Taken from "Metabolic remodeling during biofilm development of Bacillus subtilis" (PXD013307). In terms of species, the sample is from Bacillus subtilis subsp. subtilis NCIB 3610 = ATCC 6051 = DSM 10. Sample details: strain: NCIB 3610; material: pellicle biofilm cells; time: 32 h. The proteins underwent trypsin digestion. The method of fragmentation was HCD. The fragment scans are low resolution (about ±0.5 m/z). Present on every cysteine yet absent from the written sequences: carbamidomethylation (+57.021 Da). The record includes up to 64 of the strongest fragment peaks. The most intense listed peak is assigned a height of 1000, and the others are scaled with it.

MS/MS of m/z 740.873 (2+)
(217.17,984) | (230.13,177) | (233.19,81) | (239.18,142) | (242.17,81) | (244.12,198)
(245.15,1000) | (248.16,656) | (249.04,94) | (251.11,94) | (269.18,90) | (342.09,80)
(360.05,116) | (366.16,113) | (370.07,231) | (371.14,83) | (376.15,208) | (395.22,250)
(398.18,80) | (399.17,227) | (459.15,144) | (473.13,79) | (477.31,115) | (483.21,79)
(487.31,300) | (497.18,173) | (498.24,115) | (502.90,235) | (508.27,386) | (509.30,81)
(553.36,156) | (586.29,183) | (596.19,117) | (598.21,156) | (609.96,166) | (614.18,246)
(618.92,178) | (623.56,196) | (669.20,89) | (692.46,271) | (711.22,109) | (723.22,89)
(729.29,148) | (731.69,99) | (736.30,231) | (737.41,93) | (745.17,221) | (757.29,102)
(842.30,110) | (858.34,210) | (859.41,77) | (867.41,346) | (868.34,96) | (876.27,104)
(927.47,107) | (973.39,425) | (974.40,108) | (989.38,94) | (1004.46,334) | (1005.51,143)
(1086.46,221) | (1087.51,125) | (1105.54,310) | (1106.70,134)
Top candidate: PFMTHMLDLFTK (high, 99%)
Chemical formula: C69H105N15O17S2 | Theoretical neutral mass: 1479.7254 Da | Bonds covered: 10 of 11 | Measured neutral mass: 1479.731 Da
Ion assignments: [(217.17, "a2"), (230.13, "y2-H2O"), (245.15, "b2"), (248.16, "y2"), (376.15, "b3"), (395.22, "y3"), (459.15, "b4-H2O"), (477.31, "b4"), (502.90, "y8²⁺"), (508.27, "y4"), (509.30, "y4 isotope"), (553.36, "y9²⁺"), (586.29, "a5"), (596.19, "b5-H2O"), (614.18, "b5"), (618.92, "y10²⁺"), (692.46, "y11²⁺"), (731.69, "precursor-H2O²⁺"), (736.30, "y6"), (737.41, "y6 isotope"), (858.34, "b7"), (859.41, "b7 isotope"), (867.41, "y7"), (868.34, "y7 isotope"), (973.39, "b8"), (974.40, "b8 isotope"), (1004.46, "y8"), (1005.51, "y8 isotope"), (1086.46, "b9"), (1105.54, "y9"), (1106.70, "y9 isotope")]